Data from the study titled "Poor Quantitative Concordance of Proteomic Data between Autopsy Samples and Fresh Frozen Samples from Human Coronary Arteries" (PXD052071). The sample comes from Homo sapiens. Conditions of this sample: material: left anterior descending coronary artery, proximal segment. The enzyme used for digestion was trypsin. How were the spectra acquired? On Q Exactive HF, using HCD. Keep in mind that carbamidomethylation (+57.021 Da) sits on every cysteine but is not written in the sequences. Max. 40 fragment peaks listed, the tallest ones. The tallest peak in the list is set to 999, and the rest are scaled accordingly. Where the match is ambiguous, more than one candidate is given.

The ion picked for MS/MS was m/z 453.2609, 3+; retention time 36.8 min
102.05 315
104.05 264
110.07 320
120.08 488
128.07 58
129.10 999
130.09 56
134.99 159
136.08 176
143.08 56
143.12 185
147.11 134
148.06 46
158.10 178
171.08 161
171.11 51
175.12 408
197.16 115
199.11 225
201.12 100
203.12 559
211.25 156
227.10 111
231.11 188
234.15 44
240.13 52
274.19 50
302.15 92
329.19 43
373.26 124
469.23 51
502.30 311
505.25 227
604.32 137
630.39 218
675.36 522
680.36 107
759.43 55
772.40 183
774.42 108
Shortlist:
1. KIEDLEKEVVR - firm, 99%
Mods: none; Molecular formula: C59H104N16O20; Theoretical neutral mass: 1356.7613 Da; Matched intensity: 20%; Measured neutral mass: 1356.761 Da
What each peak is:
102.05 315 imm E
104.05 264 unassigned
110.07 320 unassigned
120.08 488 unassigned
128.07 58 unassigned
129.10 999 unassigned
130.09 56 unassigned
134.99 159 unassigned
136.08 176 unassigned
143.08 56 unassigned
143.12 185 unassigned
147.11 134 unassigned
148.06 46 unassigned
158.10 178 unassigned
171.08 161 unassigned
171.11 51 unassigned
175.12 408 y1
197.16 115 unassigned
199.11 225 unassigned
201.12 100 unassigned
203.12 559 unassigned
211.25 156 unassigned
227.10 111 unassigned
231.11 188 unassigned
234.15 44 unassigned
240.13 52 unassigned
274.19 50 y2
302.15 92 unassigned
329.19 43 unassigned
373.26 124 y3
469.23 51 b4-NH3
502.30 311 y4
505.25 227 unassigned
604.32 137 unassigned
630.39 218 y5
675.36 522 unassigned
680.36 107 unassigned
759.43 55 y6
772.40 183 unassigned
774.42 108 unassigned